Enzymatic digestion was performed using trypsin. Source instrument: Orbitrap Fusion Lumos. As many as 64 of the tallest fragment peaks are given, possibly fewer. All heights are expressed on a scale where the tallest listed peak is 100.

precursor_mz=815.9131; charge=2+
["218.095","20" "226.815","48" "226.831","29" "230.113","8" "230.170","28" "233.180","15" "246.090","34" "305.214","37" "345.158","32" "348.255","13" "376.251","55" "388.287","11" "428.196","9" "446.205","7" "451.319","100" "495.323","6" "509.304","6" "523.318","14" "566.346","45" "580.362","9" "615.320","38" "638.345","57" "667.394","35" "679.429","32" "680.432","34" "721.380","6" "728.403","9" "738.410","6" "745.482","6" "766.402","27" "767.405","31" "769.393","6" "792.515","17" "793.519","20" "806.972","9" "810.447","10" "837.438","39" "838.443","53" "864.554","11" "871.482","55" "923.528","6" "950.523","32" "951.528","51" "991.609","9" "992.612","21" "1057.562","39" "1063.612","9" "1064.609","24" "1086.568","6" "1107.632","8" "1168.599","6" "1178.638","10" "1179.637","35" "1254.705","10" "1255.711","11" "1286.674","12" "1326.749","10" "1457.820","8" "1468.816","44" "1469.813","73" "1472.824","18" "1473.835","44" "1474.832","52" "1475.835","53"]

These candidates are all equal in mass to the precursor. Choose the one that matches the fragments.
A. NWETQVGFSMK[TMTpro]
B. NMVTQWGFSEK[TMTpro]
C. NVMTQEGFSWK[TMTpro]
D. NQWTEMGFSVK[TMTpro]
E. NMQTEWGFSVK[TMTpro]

NMVTQWGFSEK[TMTpro], labeled B. Count the b and y ions that match: 1 for A, 9 for B, 5 for C, 1 for D and 2 for E.

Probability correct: 0.99
Peak assignments:
218.095  a2
246.090  b2
305.214  intact tag
345.158  b3
428.196  b4-H2O
446.205  b4
451.319  y1
580.362  y2
667.394  y3
871.482  y5
1057.562  y6
1168.599  y7-NH3
1286.674  y8